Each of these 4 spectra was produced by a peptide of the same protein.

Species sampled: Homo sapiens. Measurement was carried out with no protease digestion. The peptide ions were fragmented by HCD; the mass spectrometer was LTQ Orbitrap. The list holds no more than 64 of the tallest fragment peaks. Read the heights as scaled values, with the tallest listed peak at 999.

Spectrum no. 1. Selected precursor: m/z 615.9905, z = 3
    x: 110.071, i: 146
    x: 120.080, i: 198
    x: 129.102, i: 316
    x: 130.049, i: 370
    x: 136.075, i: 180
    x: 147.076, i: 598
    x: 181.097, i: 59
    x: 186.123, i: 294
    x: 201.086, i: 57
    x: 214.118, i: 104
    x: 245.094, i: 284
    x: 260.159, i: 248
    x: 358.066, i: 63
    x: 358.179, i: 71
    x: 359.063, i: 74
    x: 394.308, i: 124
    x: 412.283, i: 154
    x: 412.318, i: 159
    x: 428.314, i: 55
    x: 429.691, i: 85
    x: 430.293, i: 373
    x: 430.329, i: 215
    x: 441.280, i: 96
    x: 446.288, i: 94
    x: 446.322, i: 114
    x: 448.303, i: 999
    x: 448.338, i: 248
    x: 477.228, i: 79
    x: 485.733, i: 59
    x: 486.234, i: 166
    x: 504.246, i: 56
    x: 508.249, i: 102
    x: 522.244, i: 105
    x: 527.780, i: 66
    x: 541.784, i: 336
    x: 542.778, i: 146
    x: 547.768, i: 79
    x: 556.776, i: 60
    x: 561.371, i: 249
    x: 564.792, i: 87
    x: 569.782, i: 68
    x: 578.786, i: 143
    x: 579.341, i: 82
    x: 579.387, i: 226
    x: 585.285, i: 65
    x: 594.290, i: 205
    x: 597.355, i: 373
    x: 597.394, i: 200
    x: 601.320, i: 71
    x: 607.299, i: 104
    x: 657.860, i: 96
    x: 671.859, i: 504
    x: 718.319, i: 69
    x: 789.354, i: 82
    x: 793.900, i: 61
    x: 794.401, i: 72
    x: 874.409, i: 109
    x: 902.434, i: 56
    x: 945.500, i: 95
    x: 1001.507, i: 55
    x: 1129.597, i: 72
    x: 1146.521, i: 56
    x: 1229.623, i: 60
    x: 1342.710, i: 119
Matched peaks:
147.076  y1
260.159  y2
504.246  y4
214.118  b2
441.280  b4
945.500  b8
541.784  b9++
1229.623  b10
1342.710  b11
671.859  b11++
793.900  b13++
130.049  y1-NH3
486.234  y4-H2O
186.123  a2
358.179  internal-LPM(ox)
110.071  Imm-H
120.080  Imm-F
794.401  b13++ isotope
Leading candidate: NVKVLDFEHFLPM(ox)LQ
Confidence in the match: firm

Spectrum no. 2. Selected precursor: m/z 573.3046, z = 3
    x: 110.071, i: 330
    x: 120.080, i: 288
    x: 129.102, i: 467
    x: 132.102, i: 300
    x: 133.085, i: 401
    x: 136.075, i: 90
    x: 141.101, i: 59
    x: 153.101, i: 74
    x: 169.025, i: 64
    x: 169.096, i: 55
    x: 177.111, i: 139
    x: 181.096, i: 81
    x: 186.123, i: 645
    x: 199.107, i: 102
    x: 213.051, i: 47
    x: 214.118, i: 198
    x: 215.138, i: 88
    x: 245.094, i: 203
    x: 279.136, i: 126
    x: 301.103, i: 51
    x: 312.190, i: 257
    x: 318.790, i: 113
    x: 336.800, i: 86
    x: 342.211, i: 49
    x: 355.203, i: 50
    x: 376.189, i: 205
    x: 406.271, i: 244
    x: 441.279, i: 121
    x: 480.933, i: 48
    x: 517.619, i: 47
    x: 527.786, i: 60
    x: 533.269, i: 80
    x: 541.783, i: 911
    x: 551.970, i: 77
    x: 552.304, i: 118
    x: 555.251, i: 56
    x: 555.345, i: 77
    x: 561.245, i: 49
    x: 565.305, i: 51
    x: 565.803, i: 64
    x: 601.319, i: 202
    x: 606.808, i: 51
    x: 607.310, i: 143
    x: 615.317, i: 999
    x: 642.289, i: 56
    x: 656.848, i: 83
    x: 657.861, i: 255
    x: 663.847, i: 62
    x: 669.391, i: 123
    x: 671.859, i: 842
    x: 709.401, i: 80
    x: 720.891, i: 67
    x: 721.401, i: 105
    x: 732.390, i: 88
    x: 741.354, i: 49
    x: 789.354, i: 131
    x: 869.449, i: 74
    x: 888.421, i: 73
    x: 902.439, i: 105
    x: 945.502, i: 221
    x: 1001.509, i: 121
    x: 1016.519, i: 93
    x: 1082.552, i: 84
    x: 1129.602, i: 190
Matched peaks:
132.102  y1
279.136  y2
376.189  y3
902.439  y7
214.118  b2
342.211  b3
441.279  b4
669.391  b6
945.502  b8
1082.552  b9
541.783  b9++
615.317  b10++
671.859  b11++
215.138  y2-CH4SO
312.190  y3-CH4SO
709.401  y6-CH4SO
533.269  b9-NH3++
606.808  b10-NH3++
186.123  a2
551.970  p-CH4SO+++
245.094  internal-PM(ox)
561.245  internal-FEHF
110.071  Imm-H
120.080  Imm-F
552.304  p-CH4SO+++ isotope
Leading candidate: NVKVLDFEHFLPM(ox)L
Confidence in the match: firm

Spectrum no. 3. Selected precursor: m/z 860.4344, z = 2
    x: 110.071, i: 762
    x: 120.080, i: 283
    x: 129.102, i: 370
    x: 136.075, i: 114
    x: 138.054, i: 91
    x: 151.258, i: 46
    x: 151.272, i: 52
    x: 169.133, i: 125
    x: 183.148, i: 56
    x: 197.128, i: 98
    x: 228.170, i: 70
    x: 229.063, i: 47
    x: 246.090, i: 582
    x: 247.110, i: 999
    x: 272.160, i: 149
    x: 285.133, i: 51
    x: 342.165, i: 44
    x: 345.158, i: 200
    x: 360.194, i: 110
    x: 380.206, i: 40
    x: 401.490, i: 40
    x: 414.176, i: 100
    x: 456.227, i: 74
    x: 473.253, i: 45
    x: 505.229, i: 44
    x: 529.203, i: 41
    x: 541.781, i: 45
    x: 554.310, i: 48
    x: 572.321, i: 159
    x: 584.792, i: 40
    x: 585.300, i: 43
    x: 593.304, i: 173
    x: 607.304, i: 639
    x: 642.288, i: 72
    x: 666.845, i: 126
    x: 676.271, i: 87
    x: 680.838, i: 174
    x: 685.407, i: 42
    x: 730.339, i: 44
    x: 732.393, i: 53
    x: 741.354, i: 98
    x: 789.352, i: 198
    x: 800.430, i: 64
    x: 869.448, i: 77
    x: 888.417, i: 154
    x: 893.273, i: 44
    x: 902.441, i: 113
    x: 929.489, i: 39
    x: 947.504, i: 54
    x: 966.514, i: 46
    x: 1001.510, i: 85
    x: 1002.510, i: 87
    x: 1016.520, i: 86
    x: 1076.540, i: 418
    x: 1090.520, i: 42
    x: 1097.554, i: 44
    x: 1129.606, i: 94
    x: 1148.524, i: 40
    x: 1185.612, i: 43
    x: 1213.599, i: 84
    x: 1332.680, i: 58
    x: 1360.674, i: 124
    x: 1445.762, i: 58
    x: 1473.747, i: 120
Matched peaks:
247.110  y2
360.194  y3
246.090  b2
345.158  b3
473.253  b4
572.321  b5
685.407  b6
800.430  b7
947.504  b8
1076.540  b9
1213.599  b10
607.304  b10++
1360.674  b11
680.838  b11++
1473.747  b12
229.063  b2-NH3
456.227  b4-NH3
554.310  b5-H2O
929.489  b8-H2O
1185.612  a10
1332.680  a11
1445.762  a12
228.170  internal-VK
285.133  internal-HF
414.176  internal-FEH
505.229  internal-LDFE
529.203  internal-DFEH
110.071  Imm-H
120.080  Imm-F
Leading candidate: MNVKVLDFEHFLPM
Confidence in the match: firm

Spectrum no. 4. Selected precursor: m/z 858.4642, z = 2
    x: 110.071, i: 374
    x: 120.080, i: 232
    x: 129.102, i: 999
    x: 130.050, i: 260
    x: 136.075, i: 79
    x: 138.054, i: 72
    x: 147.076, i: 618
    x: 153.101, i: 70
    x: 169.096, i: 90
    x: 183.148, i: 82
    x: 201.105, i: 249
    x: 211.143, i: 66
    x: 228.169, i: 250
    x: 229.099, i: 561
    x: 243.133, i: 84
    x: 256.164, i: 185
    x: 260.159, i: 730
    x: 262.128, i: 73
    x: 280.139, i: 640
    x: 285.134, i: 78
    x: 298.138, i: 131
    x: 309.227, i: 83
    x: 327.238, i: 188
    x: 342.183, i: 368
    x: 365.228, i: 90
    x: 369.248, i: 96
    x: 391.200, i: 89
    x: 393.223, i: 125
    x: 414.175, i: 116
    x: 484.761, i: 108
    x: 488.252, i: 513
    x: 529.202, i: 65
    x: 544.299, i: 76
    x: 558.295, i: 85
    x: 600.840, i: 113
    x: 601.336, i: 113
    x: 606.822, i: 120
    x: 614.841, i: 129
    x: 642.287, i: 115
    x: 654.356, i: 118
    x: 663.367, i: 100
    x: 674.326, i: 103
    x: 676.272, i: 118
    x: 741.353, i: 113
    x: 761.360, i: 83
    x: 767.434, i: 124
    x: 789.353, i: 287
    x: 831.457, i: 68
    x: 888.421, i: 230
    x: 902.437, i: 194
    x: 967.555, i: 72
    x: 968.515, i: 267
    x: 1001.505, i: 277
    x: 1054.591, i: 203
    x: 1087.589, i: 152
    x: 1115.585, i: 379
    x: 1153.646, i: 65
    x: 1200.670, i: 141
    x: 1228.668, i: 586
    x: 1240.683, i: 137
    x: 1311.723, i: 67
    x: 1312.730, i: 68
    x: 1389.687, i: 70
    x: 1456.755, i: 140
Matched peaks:
147.076  y1
260.159  y2
391.200  y3
488.252  y4
601.336  y5
1389.687  y11
228.169  b2
327.238  b3
831.457  b7
968.515  b8
484.761  b8++
1115.585  b9
558.295  b9++
1228.668  b10
614.841  b10++
663.367  b11++
1456.755  b12
130.050  y1-NH3
243.133  y2-NH3
211.143  b2-NH3
309.227  b3-H2O
654.356  b11-H2O++
1087.589  a9
1200.670  a10
201.105  internal-PM-CO
229.099  internal-PM
285.134  internal-HF
342.183  internal-LPM
414.175  internal-FEH
529.202  internal-DFEH
110.071  Imm-H
120.080  Imm-F
Leading candidate: VKVLDFEHFLPMLQ
Confidence in the match: firm

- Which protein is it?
  Myosin light polypeptide 6 (MYL6, P60660).

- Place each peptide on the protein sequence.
  MNVKVLDFEHFLPM (60-73), NVKVLDFEHFLPML (61-74), NVKVLDFEHFLPMLQ (61-75), VKVLDFEHFLPMLQ (62-75).

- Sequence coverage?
  In residues: 16 of 151, or 11%.